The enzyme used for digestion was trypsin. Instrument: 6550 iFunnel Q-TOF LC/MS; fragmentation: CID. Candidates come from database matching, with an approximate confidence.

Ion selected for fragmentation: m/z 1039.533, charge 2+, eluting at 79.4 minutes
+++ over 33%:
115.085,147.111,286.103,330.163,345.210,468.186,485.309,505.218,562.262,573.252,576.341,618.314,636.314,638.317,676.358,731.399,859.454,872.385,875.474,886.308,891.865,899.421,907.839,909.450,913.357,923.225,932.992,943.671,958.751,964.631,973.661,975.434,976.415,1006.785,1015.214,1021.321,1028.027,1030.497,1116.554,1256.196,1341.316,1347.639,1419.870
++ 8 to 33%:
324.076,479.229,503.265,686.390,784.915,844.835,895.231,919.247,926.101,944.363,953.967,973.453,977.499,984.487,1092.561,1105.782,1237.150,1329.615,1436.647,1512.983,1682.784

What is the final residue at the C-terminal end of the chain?
The residue is lysine (K).

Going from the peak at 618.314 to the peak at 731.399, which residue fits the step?
The step is 113.085; leucine or isoleucine (L/I) has residue mass 113.084 and matches it.

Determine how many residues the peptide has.
The peptide has 19 residues.

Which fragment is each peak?
147.111 is y1, 345.210 is y3, 562.262 is y5, 875.474 is y8, 1347.639 is y13, 909.450 is y17++, 618.314 is b5, 731.399 is b6, 859.454 is b8, 1116.554 is b10

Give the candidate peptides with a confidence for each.
IFVEELGAQESSLLNCTPK
Reliability: 0.98

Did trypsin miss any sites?
None.